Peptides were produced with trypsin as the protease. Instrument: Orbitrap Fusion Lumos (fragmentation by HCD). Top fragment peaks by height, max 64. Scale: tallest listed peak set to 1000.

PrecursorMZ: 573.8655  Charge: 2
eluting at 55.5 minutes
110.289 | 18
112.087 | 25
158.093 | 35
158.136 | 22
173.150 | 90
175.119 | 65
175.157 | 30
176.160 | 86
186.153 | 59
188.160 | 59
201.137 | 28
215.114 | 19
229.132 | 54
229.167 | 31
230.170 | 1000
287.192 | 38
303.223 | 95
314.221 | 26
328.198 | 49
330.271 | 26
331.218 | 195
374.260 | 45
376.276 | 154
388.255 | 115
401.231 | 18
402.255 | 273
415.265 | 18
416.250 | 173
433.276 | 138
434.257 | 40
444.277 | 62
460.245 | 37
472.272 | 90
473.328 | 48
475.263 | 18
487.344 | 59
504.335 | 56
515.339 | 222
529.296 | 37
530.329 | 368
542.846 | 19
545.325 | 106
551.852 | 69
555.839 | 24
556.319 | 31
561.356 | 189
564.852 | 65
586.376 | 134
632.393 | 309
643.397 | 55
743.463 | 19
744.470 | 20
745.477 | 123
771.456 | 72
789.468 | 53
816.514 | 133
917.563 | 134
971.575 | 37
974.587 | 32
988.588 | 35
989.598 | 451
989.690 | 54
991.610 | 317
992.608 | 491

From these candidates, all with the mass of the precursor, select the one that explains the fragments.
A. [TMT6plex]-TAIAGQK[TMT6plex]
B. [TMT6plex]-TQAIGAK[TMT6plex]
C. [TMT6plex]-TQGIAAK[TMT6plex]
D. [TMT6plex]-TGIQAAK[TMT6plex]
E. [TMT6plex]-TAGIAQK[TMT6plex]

Option A: [TMT6plex]-TAIAGQK[TMT6plex].

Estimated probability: 99%
Matched peaks: y(1) (376.276) | y(2) (504.335) | y(3) (561.356) | y(4) (632.393) | y(5) (745.477) | y(6) (816.514) | b(1) (331.218) | b(2) (402.255) | b(3) (515.339) | b(4) (586.376) | b(5) (643.397) | b(6) (771.456) | a(1) (303.223) | a(2) (374.260) | a(3) (487.344) | a(6) (743.463) | cleaved tag (230.170)